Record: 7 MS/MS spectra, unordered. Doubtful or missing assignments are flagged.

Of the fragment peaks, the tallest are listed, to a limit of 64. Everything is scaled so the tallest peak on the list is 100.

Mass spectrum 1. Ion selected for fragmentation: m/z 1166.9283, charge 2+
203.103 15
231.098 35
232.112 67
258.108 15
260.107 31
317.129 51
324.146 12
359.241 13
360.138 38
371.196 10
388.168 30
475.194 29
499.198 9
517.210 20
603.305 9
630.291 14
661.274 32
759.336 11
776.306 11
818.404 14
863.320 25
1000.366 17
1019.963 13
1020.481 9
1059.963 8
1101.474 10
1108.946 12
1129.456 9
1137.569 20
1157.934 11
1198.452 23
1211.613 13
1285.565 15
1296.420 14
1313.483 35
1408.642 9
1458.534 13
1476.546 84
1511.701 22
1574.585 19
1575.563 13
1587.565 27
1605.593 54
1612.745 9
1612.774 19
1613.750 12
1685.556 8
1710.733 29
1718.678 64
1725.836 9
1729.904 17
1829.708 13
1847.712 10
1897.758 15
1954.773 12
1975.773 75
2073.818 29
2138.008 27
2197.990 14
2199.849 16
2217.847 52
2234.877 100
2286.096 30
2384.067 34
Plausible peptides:
  C(cam)VGAELEYDS(ph)EHSDWHGFD [more likely than not]
  C(cam)VGAELEYDSEHS(ph)DWHGFD [less likely]
Species: Homo sapiens
Observed mass: 2331.842 Da
Ion assignments (first sequence):
203.103 15 n/a
231.098 35 n/a
232.112 67 a2
258.108 15 GAE internal
260.107 31 b2
317.129 51 b3
324.146 12 WH internal
359.241 13 n/a
360.138 38 n/a
371.196 10 GAEL internal
388.168 30 b4
475.194 29 y4
499.198 9 b5-H2O
517.210 20 b5
603.305 9 n/a
630.291 14 b6
661.274 32 y5
759.336 11 b7
776.306 11 y6
818.404 14 n/a
863.320 25 y7
1000.366 17 n/a
1019.963 13 n/a
1020.481 9 n/a
1059.963 8 n/a
1101.474 10 n/a
1108.946 12 n/a
1129.456 9 y9
1137.569 20 n/a
1157.934 11 precursor-H2O++
1198.452 23 y10-H3PO4
1211.613 13 n/a
1285.565 15 n/a
1296.420 14 y10
1313.483 35 y11-H3PO4
1408.642 9 n/a
1458.534 13 n/a
1476.546 84 y12-H3PO4
1511.701 22 n/a
1574.585 19 b14-H3PO4
1575.563 13 n/a
1587.565 27 n/a
1605.593 54 y13-H3PO4
1612.745 9 n/a
1612.774 19 n/a
1613.750 12 n/a
1685.556 8 y13-H2O
1710.733 29 n/a
1718.678 64 y14-H3PO4
1725.836 9 n/a
1729.904 17 n/a
1829.708 13 n/a
1847.712 10 y15-H3PO4
1897.758 15 b16-H3PO4
1954.773 12 b17-H3PO4
1975.773 75 y17-H3PO4
2073.818 29 n/a
2138.008 27 n/a
2197.990 14 n/a
2199.849 16 b18
2217.847 52 n/a
2234.877 100 n/a
2286.096 30 n/a
2384.067 34 n/a

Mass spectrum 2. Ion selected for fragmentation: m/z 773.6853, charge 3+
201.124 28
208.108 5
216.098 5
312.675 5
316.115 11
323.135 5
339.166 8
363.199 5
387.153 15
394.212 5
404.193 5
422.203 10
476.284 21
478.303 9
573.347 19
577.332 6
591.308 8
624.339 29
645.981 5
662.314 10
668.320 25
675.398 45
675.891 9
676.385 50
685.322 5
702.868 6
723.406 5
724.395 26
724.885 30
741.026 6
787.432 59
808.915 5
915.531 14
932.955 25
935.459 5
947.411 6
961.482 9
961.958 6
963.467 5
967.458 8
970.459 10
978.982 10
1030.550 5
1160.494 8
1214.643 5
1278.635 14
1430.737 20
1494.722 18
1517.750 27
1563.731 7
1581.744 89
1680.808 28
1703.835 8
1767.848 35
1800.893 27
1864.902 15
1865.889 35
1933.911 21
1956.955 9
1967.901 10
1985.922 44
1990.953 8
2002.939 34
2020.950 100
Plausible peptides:
  SISS(ph)PSVSSETM(ox)DKPVDLSTR [highly likely]
Monoisotopic mass: 2318.0349 Da
Error: -0.4 ppm
Species: Homo sapiens
Observed mass: 2318.034 Da
Ion assignments:
201.124 28 b2
208.108 5 n/a
216.098 5 n/a
312.675 5 n/a
316.115 11 n/a
323.135 5 n/a
339.166 8 n/a
363.199 5 y3
387.153 15 n/a
394.212 5 n/a
404.193 5 n/a
422.203 10 n/a
476.284 21 y4
478.303 9 n/a
573.347 19 n/a
577.332 6 n/a
591.308 8 y5
624.339 29 n/a
645.981 5 n/a
662.314 10 n/a
668.320 25 n/a
675.398 45 n/a
675.891 9 n/a
676.385 50 n/a
685.322 5 n/a
702.868 6 n/a
723.406 5 n/a
724.395 26 n/a
724.885 30 n/a
741.026 6 precursor-H3PO4+++
787.432 59 y7
808.915 5 n/a
915.531 14 y8
932.955 25 y17++
935.459 5 n/a
947.411 6 n/a
961.482 9 n/a
961.958 6 n/a
963.467 5 n/a
967.458 8 y18-H3PO4++
970.459 10 n/a
978.982 10 n/a
1030.550 5 y9
1160.494 8 n/a
1214.643 5 y11-CH4SO
1278.635 14 y11
1430.737 20 n/a
1494.722 18 y13
1517.750 27 y14-CH4SO
1563.731 7 y14-H2O
1581.744 89 y14
1680.808 28 y15
1703.835 8 n/a
1767.848 35 y16
1800.893 27 y17-CH4SO
1864.902 15 y17
1865.889 35 n/a
1933.911 21 y18-H3PO4
1956.955 9 n/a
1967.901 10 y18-CH4SO
1985.922 44 n/a
1990.953 8 n/a
2002.939 34 n/a
2020.950 100 y19-H3PO4

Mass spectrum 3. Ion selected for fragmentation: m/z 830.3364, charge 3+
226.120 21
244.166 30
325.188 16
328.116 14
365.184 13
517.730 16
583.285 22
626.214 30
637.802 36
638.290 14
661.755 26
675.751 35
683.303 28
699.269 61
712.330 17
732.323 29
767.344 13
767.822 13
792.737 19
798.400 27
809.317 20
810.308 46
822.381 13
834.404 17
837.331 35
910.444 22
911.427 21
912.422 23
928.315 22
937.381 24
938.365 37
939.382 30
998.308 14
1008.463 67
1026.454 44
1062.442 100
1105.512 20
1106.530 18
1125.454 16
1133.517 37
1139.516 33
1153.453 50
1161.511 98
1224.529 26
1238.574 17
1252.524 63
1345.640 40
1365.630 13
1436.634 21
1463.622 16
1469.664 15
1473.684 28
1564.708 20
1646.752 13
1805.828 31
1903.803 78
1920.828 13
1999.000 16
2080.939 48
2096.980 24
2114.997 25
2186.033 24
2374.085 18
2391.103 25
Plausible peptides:
  (pyro)-QESC(cam)S(ph)PHHPQVLAQQGSGSS(ph)PK [about even]
  (pyro)-QESC(cam)S(ph)PHHPQVLAQQGS(ph)GSSPK [less likely]
  (pyro)-QESC(cam)S(ph)PHHPQVLAQQGSGS(ph)SPK [less likely]
Species: Homo sapiens
Observed mass: 2487.987 Da
Ion assignments (first sequence):
226.120 21 n/a
244.166 30 y2
325.188 16 PQV internal
328.116 14 b3
365.184 13 y8-H3PO4++
517.730 16 n/a
583.285 22 n/a
626.214 30 b10++
637.802 36 n/a
638.290 14 n/a
661.755 26 n/a
675.751 35 b11++
683.303 28 b12-H3PO4++
699.269 61 y7
712.330 17 n/a
732.323 29 n/a
767.344 13 n/a
767.822 13 b13++
792.737 19 n/a
798.400 27 n/a
809.317 20 y8-H2O
810.308 46 y8-NH3
822.381 13 n/a
834.404 17 n/a
837.331 35 n/a
910.444 22 n/a
911.427 21 n/a
912.422 23 n/a
928.315 22 n/a
937.381 24 y9-H2O
938.365 37 y9-NH3
939.382 30 n/a
998.308 14 n/a
1008.463 67 n/a
1026.454 44 n/a
1062.442 100 n/a
1105.512 20 n/a
1106.530 18 n/a
1125.454 16 n/a
1133.517 37 n/a
1139.516 33 y11
1153.453 50 b10-H3PO4
1161.511 98 n/a
1224.529 26 n/a
1238.574 17 y12
1252.524 63 b11-H3PO4
1345.640 40 n/a
1365.630 13 n/a
1436.634 21 b13-H3PO4
1463.622 16 n/a
1469.664 15 n/a
1473.684 28 n/a
1564.708 20 b14-H3PO4
1646.752 13 n/a
1805.828 31 n/a
1903.803 78 n/a
1920.828 13 n/a
1999.000 16 n/a
2080.939 48 n/a
2096.980 24 n/a
2114.997 25 n/a
2186.033 24 n/a
2374.085 18 n/a
2391.103 25 n/a

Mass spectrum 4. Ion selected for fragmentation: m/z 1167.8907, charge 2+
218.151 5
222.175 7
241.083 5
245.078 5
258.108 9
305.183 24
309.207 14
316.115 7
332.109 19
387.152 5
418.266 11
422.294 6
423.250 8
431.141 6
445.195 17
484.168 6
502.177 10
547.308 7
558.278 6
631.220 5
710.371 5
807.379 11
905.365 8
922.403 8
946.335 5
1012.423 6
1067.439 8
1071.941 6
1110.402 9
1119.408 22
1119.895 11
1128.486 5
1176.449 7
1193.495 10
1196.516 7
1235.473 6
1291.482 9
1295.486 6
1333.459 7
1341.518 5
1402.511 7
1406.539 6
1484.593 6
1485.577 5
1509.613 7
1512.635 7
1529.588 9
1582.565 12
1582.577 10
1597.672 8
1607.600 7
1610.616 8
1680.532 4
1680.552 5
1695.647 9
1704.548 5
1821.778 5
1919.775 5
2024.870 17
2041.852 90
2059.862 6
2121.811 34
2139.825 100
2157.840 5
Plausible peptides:
  AGEEDEGEEDS(ph)DS(ph)DYEISAK [highly likely]
  AGEEDEGEEDSDS(ph)DY(ph)EISAK [less likely]
  AGEEDEGEEDS(ph)DSDY(ph)EISAK [less likely]
Monoisotopic mass: 2333.7622 Da
Error: +2.0 ppm
Species: Homo sapiens
Observed mass: 2333.767 Da
Ion assignments (first sequence):
218.151 5 y2
222.175 7 n/a
241.083 5 n/a
245.078 5 n/a
258.108 9 b3
305.183 24 y3
309.207 14 n/a
316.115 7 n/a
332.109 19 n/a
387.152 5 b4
418.266 11 y4
422.294 6 n/a
423.250 8 n/a
431.141 6 n/a
445.195 17 n/a
484.168 6 b5-H2O
502.177 10 b5
547.308 7 y5
558.278 6 n/a
631.220 5 b6
710.371 5 y6
807.379 11 n/a
905.365 8 n/a
922.403 8 n/a
946.335 5 b9
1012.423 6 n/a
1067.439 8 n/a
1071.941 6 n/a
1110.402 9 n/a
1119.408 22 n/a
1119.895 11 n/a
1128.486 5 n/a
1176.449 7 y10-H3PO4
1193.495 10 n/a
1196.516 7 n/a
1235.473 6 n/a
1291.482 9 y11-H3PO4
1295.486 6 n/a
1333.459 7 n/a
1341.518 5 n/a
1402.511 7 n/a
1406.539 6 n/a
1484.593 6 n/a
1485.577 5 n/a
1509.613 7 n/a
1512.635 7 n/a
1529.588 9 n/a
1582.565 12 n/a
1582.577 10 n/a
1597.672 8 n/a
1607.600 7 n/a
1610.616 8 n/a
1680.532 4 n/a
1680.552 5 n/a
1695.647 9 n/a
1704.548 5 y14
1821.778 5 n/a
1919.775 5 n/a
2024.870 17 n/a
2041.852 90 n/a
2059.862 6 n/a
2121.811 34 n/a
2139.825 100 n/a
2157.840 5 n/a

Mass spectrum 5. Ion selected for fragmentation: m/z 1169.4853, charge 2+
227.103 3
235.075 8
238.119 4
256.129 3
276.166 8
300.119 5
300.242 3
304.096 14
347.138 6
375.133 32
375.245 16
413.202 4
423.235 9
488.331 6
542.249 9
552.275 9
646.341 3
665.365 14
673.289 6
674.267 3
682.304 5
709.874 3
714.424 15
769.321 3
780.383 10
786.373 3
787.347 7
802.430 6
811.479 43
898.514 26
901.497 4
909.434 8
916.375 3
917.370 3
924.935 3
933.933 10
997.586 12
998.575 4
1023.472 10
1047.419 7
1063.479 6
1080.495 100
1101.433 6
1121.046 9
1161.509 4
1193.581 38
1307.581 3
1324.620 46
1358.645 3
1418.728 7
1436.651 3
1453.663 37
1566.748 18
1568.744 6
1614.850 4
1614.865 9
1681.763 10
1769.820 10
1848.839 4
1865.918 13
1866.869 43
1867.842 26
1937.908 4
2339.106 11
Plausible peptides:
  SM(ox)S(ph)APSDLEMIGNEDLEFTR [highly likely]
  S(ph)M(ox)SAPSDLEMIGNEDLEFTR [less likely]
Monoisotopic mass: 2336.9542 Da
Error: +0.8 ppm
Species: Homo sapiens
Observed mass: 2336.956 Da
Ion assignments (first sequence):
227.103 3 n/a
235.075 8 b2
238.119 4 APS-H2O internal
256.129 3 APS internal
276.166 8 y2
300.119 5 PSD internal
300.242 3 n/a
304.096 14 b3-H3PO4
347.138 6 n/a
375.133 32 b4-H3PO4
375.245 16 n/a
413.202 4 PSDL internal
423.235 9 y3
488.331 6 n/a
542.249 9 PSDLE internal
552.275 9 y4
646.341 3 n/a
665.365 14 y5
673.289 6 PSDLEM internal
674.267 3 n/a
682.304 5 n/a
709.874 3 n/a
714.424 15 n/a
769.321 3 n/a
780.383 10 y6
786.373 3 n/a
787.347 7 n/a
802.430 6 n/a
811.479 43 n/a
898.514 26 n/a
901.497 4 n/a
909.434 8 y7
916.375 3 b9-H3PO4
917.370 3 n/a
924.935 3 n/a
933.933 10 n/a
997.586 12 n/a
998.575 4 n/a
1023.472 10 y8
1047.419 7 b10-H3PO4
1063.479 6 y9-NH3
1080.495 100 y9
1101.433 6 n/a
1121.046 9 n/a
1161.509 4 n/a
1193.581 38 y10
1307.581 3 y11-NH3
1324.620 46 y11
1358.645 3 n/a
1418.728 7 n/a
1436.651 3 y12-NH3
1453.663 37 y12
1566.748 18 y13
1568.744 6 n/a
1614.850 4 n/a
1614.865 9 n/a
1681.763 10 y14
1769.820 10 n/a
1848.839 4 y16-NH3
1865.918 13 n/a
1866.869 43 n/a
1867.842 26 n/a
1937.908 4 n/a
2339.106 11 n/a

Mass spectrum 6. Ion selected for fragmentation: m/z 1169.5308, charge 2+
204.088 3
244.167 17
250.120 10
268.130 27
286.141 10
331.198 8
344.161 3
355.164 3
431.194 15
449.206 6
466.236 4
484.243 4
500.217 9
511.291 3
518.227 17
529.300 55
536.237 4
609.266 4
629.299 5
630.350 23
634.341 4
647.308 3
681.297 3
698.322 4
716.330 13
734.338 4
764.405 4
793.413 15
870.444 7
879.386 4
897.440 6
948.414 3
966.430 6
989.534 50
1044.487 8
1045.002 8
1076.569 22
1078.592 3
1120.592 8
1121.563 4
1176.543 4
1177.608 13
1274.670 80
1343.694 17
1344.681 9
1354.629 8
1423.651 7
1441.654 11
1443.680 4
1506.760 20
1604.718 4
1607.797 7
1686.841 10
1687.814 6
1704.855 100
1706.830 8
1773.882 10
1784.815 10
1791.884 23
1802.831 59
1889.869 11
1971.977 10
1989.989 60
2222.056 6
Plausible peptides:
  YSPTSPTYS(ph)PTSPVYTPTSPK [almost certain]
Monoisotopic mass: 2337.0454 Da
Error: +0.7 ppm
Species: Homo sapiens
Observed mass: 2337.047 Da
Ion assignments:
204.088 3 n/a
244.167 17 y2
250.120 10 n/a
268.130 27 SPT-H2O internal
286.141 10 SPT internal
331.198 8 y3
344.161 3 n/a
355.164 3 n/a
431.194 15 b4-H2O
449.206 6 b4
466.236 4 n/a
484.243 4 PTSPT internal
500.217 9 n/a
511.291 3 y5-H2O
518.227 17 b5-H2O
529.300 55 y5
536.237 4 b5
609.266 4 n/a
629.299 5 n/a
630.350 23 y6
634.341 4 n/a
647.308 3 PTSPTY internal
681.297 3 n/a
698.322 4 n/a
716.330 13 b7-H2O
734.338 4 b7
764.405 4 n/a
793.413 15 y7
870.444 7 n/a
879.386 4 b8-H2O
897.440 6 n/a
948.414 3 n/a
966.430 6 b9-H3PO4
989.534 50 y9
1044.487 8 y19++
1045.002 8 n/a
1076.569 22 y10
1078.592 3 n/a
1120.592 8 n/a
1121.563 4 n/a
1176.543 4 n/a
1177.608 13 y11
1274.670 80 y12
1343.694 17 y13-H3PO4
1344.681 9 n/a
1354.629 8 n/a
1423.651 7 y13-H2O
1441.654 11 y13
1443.680 4 n/a
1506.760 20 y14-H3PO4
1604.718 4 y14
1607.797 7 y15-H3PO4
1686.841 10 n/a
1687.814 6 n/a
1704.855 100 y16-H3PO4
1706.830 8 n/a
1773.882 10 n/a
1784.815 10 y16-H2O
1791.884 23 y17-H3PO4
1802.831 59 y16
1889.869 11 y17
1971.977 10 n/a
1989.989 60 y19-H3PO4
2222.056 6 n/a

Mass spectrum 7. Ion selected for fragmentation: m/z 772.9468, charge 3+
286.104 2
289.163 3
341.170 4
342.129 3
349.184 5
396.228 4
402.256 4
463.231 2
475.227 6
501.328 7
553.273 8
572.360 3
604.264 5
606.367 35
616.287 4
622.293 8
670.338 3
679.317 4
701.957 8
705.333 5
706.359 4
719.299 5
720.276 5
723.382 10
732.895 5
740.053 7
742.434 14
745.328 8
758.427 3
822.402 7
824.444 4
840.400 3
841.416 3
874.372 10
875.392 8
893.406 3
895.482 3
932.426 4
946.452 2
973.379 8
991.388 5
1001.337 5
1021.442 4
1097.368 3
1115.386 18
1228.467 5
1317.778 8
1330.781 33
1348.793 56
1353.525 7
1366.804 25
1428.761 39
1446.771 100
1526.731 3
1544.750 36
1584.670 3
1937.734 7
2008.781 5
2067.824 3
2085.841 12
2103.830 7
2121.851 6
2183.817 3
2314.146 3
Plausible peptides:
  DSTSQHDDDNIS(ph)TTS(ph)GFSSR [more likely than not]
  DSTSQHDDDNIST(ph)TS(ph)GFSSR [less likely]
Species: Homo sapiens
Observed mass: 2315.819 Da
Ion assignments (first sequence):
286.104 2 b3-H2O
289.163 3 n/a
341.170 4 n/a
342.129 3 n/a
349.184 5 y3
396.228 4 n/a
402.256 4 n/a
463.231 2 n/a
475.227 6 n/a
501.328 7 n/a
553.273 8 y5
572.360 3 n/a
604.264 5 n/a
606.367 35 n/a
616.287 4 n/a
622.293 8 y6-H3PO4
670.338 3 n/a
679.317 4 n/a
701.957 8 n/a
705.333 5 n/a
706.359 4 n/a
719.299 5 n/a
720.276 5 y6
723.382 10 n/a
732.895 5 n/a
740.053 7 n/a
742.434 14 n/a
745.328 8 n/a
758.427 3 n/a
822.402 7 n/a
824.444 4 n/a
840.400 3 n/a
841.416 3 n/a
874.372 10 n/a
875.392 8 n/a
893.406 3 n/a
895.482 3 n/a
932.426 4 n/a
946.452 2 n/a
973.379 8 n/a
991.388 5 y9-H3PO4
1001.337 5 b9
1021.442 4 n/a
1097.368 3 b10-H2O
1115.386 18 b10
1228.467 5 b11
1317.778 8 n/a
1330.781 33 n/a
1348.793 56 n/a
1353.525 7 n/a
1366.804 25 n/a
1428.761 39 n/a
1446.771 100 n/a
1526.731 3 n/a
1544.750 36 n/a
1584.670 3 n/a
1937.734 7 n/a
2008.781 5 n/a
2067.824 3 n/a
2085.841 12 n/a
2103.830 7 y19-H3PO4
2121.851 6 n/a
2183.817 3 y19-H2O
2314.146 3 n/a

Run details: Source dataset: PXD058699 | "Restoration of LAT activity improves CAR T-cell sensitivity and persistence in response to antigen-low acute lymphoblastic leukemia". This sample is of Homo sapiens origin. Proteins were subjected to digestion with trypsin. Source instrument: Q Exactive HF-X. The software merged each recognised isotope cluster into one peak at charge 1.